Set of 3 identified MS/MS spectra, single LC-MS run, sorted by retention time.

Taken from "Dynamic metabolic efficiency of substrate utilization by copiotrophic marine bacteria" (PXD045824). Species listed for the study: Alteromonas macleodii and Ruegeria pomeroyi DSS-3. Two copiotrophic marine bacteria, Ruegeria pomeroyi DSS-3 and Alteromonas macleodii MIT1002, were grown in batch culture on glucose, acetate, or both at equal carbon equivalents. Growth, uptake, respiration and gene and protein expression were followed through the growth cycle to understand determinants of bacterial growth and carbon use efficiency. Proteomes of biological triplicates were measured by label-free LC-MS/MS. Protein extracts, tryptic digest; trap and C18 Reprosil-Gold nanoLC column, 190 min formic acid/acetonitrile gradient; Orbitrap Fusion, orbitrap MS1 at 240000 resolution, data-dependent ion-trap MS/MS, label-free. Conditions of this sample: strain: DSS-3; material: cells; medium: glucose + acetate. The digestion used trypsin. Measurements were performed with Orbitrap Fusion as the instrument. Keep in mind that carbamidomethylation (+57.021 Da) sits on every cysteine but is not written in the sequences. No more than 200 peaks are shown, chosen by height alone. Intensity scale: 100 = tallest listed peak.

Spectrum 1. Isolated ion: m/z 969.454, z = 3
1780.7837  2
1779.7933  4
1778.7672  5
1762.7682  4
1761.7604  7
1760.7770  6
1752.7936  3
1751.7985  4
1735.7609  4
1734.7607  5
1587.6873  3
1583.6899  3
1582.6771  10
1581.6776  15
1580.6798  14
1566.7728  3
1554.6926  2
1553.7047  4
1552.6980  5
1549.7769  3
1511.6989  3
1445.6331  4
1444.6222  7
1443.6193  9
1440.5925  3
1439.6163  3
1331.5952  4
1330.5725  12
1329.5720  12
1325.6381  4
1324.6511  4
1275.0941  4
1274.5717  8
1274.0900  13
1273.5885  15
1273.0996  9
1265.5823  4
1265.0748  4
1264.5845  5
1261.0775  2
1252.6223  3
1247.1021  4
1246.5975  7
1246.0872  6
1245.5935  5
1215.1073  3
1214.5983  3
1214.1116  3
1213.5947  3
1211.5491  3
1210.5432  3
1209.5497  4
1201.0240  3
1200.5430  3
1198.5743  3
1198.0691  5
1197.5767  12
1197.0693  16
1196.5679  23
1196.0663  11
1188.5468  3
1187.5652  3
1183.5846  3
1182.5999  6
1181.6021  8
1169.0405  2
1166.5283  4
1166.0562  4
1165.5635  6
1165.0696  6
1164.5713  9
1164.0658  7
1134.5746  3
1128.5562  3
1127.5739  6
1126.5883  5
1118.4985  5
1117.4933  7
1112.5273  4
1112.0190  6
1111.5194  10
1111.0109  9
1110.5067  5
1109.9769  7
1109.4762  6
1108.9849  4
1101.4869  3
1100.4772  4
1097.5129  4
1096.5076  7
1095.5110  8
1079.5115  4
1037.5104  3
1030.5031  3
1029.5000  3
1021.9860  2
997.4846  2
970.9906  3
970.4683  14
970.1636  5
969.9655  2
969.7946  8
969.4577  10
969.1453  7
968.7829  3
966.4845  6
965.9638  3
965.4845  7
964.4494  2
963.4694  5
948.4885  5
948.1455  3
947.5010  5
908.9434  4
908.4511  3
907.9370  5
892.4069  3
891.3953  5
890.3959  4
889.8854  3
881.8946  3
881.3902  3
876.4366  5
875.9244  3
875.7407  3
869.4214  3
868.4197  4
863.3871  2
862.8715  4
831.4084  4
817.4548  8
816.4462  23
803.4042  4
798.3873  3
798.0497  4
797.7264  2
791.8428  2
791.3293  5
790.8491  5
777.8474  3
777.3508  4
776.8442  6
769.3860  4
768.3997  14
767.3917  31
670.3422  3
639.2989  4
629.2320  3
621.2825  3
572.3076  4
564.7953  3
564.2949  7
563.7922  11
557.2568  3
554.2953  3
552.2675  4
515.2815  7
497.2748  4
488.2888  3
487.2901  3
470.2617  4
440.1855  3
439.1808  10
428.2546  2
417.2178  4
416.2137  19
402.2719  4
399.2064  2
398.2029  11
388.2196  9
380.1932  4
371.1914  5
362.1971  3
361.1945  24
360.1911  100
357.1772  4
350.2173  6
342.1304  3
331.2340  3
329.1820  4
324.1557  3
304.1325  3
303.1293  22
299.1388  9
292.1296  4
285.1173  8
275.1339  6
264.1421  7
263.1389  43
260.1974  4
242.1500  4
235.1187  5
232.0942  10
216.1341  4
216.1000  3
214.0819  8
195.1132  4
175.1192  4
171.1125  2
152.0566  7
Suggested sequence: YYGYTSRPEPDNHPTPPEDLSKPPF picked at isotope +2
Probability correct: 90%
Bonds covered: 10 of 24
Neutral mass: 2905.340 Da (M+2 peak)
Stretches of unproven order: Y1-G3, Y4-R7, P8-E9, P10-D11, P14-T15, P16-D19, L20-K22, P24-F25
Annotated peaks: y2 = 263.1389 | y2 M+1 = 264.1421 | a2 = 299.1388 | int(PEP) = 324.1557 | int(EPD) = 342.1304 | y3 = 360.1911 | y3 M+1 = 361.1945 | y3 M+2 = 362.1971 | int(PEPD) = 439.1808 | int(PEPD) M+1 = 440.1855 | int(PPEDL) = 552.2675 | y10^2+ = 563.7922 | y10^2+ M+1 = 564.2949 | y10^2+ M+2 = 564.7953 | int(PPEDLS) = 639.2989 | int(PEDLSK) = 670.3422 | b13^2+ = 790.8491 | b15-NH3^2+ = 881.3902 | b15-NH3^2+ M+1 = 881.8946 | b15^2+ = 889.8854 | b7 = 891.3953 | precursor^3+ = 968.7829 | b9-NH3 = 1100.4772 | b9-NH3 M+1 = 1101.4869 | b19^2+ = 1108.9849 | b9 = 1117.4933 | b9 M+1 = 1118.4985 | y10 = 1126.5883 | b21-NH3^2+ = 1200.5430 | y22^2+ = 1261.0775 | b22-NH3^2+ = 1264.5845 | b22^2+ = 1273.0996 | y12 = 1324.6511 | b11 = 1329.5720 | b11 M+1 = 1330.5725 | b12 = 1443.6193 | b12 M+1 = 1444.6222 | b12 M+2 = 1445.6331 | b13 = 1580.6798 | b13 M+1 = 1581.6776 | b13 M+2 = 1582.6771 | b13 M+3 = 1583.6899 | b15-H2O = 1760.7770 | b15-NH3 = 1761.7604 | b15-NH3 M+1 = 1762.7682 | b15 = 1778.7672

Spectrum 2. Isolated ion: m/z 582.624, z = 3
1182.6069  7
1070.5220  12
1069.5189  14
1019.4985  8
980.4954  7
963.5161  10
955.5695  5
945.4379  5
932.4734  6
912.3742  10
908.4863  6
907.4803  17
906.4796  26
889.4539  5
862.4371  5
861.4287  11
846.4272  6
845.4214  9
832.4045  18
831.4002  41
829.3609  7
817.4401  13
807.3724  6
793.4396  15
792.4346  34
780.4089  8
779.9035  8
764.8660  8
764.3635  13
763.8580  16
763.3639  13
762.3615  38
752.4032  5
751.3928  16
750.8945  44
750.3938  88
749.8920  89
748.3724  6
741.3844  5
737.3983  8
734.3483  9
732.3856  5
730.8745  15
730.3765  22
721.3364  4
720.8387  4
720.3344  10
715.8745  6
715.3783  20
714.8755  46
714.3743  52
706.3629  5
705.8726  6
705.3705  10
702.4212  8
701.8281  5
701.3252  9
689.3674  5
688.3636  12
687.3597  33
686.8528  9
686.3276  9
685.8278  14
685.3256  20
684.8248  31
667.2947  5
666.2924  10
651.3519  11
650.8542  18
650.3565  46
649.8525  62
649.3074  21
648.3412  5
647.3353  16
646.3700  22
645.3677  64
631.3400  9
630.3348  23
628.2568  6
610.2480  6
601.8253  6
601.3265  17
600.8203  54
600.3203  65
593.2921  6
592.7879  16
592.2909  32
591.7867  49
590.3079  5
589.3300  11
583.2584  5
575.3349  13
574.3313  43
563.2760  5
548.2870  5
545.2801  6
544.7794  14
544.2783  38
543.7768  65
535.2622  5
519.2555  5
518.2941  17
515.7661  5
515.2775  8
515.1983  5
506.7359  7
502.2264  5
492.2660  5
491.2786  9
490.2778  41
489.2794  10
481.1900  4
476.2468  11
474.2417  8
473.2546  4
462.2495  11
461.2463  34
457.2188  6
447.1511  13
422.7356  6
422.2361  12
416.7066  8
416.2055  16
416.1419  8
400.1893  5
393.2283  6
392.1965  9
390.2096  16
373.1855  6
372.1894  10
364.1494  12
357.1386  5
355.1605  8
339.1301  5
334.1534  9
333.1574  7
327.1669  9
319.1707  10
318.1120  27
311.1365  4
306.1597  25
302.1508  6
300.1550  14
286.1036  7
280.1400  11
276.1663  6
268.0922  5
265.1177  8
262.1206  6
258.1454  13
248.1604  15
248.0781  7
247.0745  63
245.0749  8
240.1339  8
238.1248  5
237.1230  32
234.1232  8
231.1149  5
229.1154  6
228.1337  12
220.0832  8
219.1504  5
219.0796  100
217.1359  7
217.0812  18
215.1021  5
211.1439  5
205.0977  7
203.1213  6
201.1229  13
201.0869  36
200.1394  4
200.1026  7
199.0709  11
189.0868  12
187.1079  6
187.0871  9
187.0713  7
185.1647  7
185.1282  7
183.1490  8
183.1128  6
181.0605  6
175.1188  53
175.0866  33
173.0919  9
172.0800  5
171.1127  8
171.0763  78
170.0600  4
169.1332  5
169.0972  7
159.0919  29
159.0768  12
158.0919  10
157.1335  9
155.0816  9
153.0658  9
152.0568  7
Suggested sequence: DMAEVLGGERPAALCR picked at isotope +1
Probability correct: 99%
Bonds covered: 10 of 15
Neutral mass: 1744.850 Da (M+1 peak)
Stretches of unproven order: D1-M2, G7-E9, L14-C15
Annotated peaks: y1-NH3 = 158.0919 | y1 = 175.1188 | a2 = 219.0796 | a2 M+1 = 220.0832 | int(LGG) = 228.1337 | int(PAA) = 240.1339 | b2 = 247.0745 | b2 M+1 = 248.0781 | int(AEV) = 300.1550 | b3 = 318.1120 | y7^2+ = 422.2361 | y7^2+ M+1 = 422.7356 | b4 = 447.1511 | y10-NH3^2+ = 535.2622 | y10^2+ = 543.7768 | y10^2+ M+1 = 544.2783 | y10^2+ M+2 = 544.7794 | y10^2+ M+3 = 545.2801 | y5 = 590.3079 | y11^2+ = 600.3203 | y11^2+ M+1 = 600.8203 | y11^2+ M+2 = 601.3265 | y11^2+ M+3 = 601.8253 | b13^2+ = 649.3074 | y12^2+ = 649.8525 | y12^2+ M+1 = 650.3565 | y12^2+ M+2 = 650.8542 | y12^2+ M+3 = 651.3519 | y6 = 687.3597 | y6 M+1 = 688.3636 | y6 M+2 = 689.3674 | y13-H2O^2+ = 705.3705 | y13-H2O^2+ M+1 = 705.8726 | y13^2+ = 714.3743 | y13^2+ M+1 = 714.8755 | y13^2+ M+2 = 715.3783 | y13^2+ M+3 = 715.8745 | y14-NH3^2+ = 741.3844 | y14^2+ = 749.8920 | y14^2+ M+1 = 750.3938 | y14^2+ M+2 = 750.8945 | y14^2+ M+3 = 751.3928 | y10-NH3 = 1069.5189 | y10-NH3 M+1 = 1070.5220 | y11-NH3 = 1182.6069

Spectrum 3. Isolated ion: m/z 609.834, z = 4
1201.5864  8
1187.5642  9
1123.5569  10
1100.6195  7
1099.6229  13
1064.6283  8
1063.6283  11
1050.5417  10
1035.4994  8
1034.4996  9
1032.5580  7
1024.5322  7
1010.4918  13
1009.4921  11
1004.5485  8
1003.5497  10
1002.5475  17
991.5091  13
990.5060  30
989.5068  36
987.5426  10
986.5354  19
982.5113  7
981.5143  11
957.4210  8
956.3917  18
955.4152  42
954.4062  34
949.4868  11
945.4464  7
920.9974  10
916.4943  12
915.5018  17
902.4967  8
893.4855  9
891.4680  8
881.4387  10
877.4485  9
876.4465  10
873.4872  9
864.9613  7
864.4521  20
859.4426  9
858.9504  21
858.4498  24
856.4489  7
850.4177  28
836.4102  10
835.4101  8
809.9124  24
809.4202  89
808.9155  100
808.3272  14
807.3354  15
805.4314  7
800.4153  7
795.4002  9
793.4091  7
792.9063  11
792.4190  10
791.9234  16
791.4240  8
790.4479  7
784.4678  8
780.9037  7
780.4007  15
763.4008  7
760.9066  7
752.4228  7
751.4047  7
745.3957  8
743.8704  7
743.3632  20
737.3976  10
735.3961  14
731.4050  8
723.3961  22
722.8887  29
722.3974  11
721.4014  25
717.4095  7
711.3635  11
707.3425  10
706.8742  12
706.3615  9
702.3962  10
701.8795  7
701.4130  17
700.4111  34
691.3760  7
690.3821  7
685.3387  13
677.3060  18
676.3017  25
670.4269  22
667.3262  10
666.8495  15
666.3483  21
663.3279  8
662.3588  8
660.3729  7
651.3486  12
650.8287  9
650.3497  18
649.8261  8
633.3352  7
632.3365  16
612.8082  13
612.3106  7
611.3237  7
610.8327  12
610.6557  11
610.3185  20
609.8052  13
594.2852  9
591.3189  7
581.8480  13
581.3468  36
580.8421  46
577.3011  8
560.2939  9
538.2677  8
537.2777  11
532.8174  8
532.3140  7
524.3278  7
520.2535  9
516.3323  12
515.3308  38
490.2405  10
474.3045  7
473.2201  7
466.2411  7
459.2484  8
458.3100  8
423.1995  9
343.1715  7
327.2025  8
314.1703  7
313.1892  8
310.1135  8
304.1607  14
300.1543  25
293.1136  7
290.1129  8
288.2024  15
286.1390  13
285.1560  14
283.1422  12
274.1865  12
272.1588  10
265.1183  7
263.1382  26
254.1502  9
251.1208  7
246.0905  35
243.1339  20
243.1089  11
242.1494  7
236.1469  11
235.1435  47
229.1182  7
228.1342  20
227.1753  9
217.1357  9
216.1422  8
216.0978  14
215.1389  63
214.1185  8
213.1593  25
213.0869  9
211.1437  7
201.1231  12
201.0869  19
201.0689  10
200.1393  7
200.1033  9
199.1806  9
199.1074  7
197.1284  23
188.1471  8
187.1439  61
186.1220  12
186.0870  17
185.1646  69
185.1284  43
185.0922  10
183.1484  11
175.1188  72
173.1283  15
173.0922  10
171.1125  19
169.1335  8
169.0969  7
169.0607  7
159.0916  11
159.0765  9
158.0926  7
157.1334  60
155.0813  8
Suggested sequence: ALASAHVAPYNQILASQGQGGLLR picked at isotope +1
Probability correct: 90%
Lower-ranked matches: ALASAHVAPYN[+0.9840]QILASQGQGGLLR, 5%
Bonds covered: 13 of 23
Neutral mass: 2435.307 Da (M+1 peak)
Stretches of unproven order: A1-L2, A3-V7, P9-Y10, N11-Q12, S16-Q17, G18-Q19, G21-L22
Annotated peaks under the best match: a2 = 157.1334 | y1-NH3 = 158.0926 | y1 = 175.1188 | b2 = 185.1284 | int(GGL) = 228.1342 | int(GQG) = 243.1089 | int(LAS-H2O) = 254.1502 | int(LAS) = 272.1588 | y2 = 288.2024 | y4 = 458.3100 | y5 = 515.3308 | y5 M+1 = 516.3323 | b12^2+ = 612.3106 | b12^2+ M+1 = 612.8082 | y7 = 700.4111 | y7 M+1 = 701.4130 | b8 = 721.4014 | b15^2+ = 760.9066 | y17^2+ = 893.4855 | y9 = 915.5018 | b10 = 981.5143 | b10 M+1 = 982.5113 | y10 = 986.5354 | y10 M+1 = 987.5426 | b20^2+ = 989.5068 | y19-H2O^2+ = 1002.5475 | y11 = 1099.6229 | y11 M+1 = 1100.6195